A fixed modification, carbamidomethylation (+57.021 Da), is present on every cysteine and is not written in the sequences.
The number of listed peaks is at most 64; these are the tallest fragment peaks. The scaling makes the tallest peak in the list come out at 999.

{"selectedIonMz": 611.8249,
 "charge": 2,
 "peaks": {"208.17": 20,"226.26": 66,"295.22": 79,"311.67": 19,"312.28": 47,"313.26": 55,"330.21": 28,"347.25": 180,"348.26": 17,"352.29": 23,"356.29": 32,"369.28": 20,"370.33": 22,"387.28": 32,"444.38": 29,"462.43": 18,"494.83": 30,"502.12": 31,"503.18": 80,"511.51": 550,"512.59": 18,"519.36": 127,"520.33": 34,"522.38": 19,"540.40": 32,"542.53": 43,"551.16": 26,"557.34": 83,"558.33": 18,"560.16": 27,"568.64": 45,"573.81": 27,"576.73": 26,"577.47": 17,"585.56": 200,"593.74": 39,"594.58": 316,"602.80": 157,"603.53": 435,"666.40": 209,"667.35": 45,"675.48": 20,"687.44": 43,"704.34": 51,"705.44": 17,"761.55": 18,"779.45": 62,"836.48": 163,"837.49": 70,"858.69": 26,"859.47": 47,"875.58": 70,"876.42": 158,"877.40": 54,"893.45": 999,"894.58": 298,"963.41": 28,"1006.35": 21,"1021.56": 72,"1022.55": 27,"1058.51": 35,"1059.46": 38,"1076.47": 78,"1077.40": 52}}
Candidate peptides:
1. SNKGGLFGDSIK, probability 0.99
Modified residues: none
Molecular formula: C53H87N15O18
Mass error: -0.1 ppm
Backbone bonds with an ion: 9 of 11
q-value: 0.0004
Observed mass: 1221.635 Da
Order taken from the database: S1-N2, G8-D9
Peak labels:
ion	m/z
y3 +SIK	347.25
y5 +GD	519.36
y6 +F	666.40
y7 +L	779.45
y8 +G	836.48
y9 +G	893.45
y10 +K	1021.56
y10^2	511.51
b4	387.28
b6 +GL	557.34
b7 +F	704.34
b9 +GD	876.42
b10 +S	963.41
b11 +I	1076.47
y9-H2O	875.58
b3-H2O	312.28
b3-NH3	313.26
b4-H2O	369.28
b4-NH3	370.33
b7-NH3	687.44
b9-NH3	859.47
b11-H2O	1058.51
b11-NH3	1059.46
precursor-H2O^2	602.80
y5 13C	520.33
b6 13C	558.33
y6 13C	667.35
b7 13C	705.44
y8 13C	837.49
b9 13C	877.40
y9 13C	894.58
y10 13C	1022.55
b11 13C	1077.40

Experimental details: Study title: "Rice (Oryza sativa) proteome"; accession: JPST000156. Biological source: Oryza sativa. Sample conditions: material: undifferentiated cultured cells; extract: tryptic digest. Protease for the digest: trypsin. Recorded on LTQ Orbitrap. Fragments were measured at unit resolution, so match them within 0.5 m/z.